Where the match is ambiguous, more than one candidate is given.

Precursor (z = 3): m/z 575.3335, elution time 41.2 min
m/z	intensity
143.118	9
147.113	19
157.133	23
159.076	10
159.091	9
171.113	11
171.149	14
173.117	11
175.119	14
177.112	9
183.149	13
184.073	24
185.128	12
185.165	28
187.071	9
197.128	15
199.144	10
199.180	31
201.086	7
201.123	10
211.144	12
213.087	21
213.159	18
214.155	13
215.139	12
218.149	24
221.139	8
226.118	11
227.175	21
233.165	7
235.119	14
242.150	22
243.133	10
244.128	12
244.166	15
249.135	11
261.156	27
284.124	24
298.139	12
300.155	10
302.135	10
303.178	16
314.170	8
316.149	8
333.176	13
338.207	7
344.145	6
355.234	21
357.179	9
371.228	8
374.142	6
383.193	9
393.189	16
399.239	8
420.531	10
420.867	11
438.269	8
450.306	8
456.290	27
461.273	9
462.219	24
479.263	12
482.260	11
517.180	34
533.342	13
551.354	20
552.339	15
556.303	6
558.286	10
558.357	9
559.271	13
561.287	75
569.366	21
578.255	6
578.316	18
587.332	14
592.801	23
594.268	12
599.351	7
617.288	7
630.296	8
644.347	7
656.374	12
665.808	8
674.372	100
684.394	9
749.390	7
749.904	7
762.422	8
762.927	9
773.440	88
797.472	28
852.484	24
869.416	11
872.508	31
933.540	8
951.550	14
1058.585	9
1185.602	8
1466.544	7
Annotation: 147.113: y1 +K; 218.149: y2 +A; 333.176: y3 +D; 462.219: y4 +E; 561.287: y5 +V; 674.372: y6 +I; 773.440: y7 +V; 872.508: y8 +V; 578.316: y11++ +PN[Deamidated]A; 242.150: b2 +QL; 355.234: b3 +L; 569.366: b5 +LT; 852.484: b8 +PN[Deamidated]A; 951.550: b9 +V; 201.123: y2-NH3; 316.149: y3-NH3; 338.207: b3-NH3; 450.306: b4-H2O; 551.354: b5-H2O; 552.339: b5-NH3; 933.540: b9-H2O; 214.155: a2; 284.124: int. PN[Deamidated]A; 344.145: int. VED; 383.193: int. PN[Deamidated]AV; 482.260: int. PN[Deamidated]AVV
Rank 1: QLLLTPN[Deamidated]AVVIVEDAK (highly likely, 95%)
Mass error: +1.1 ppm | Matched intensity: 40% | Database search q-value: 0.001 | Taxon: Homo sapiens

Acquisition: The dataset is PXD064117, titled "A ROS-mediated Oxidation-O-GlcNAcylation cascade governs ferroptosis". Derived from Homo sapiens. The protease used was trypsin. The spectra come from Orbitrap Fusion Lumos, and fragmentation was by HCD.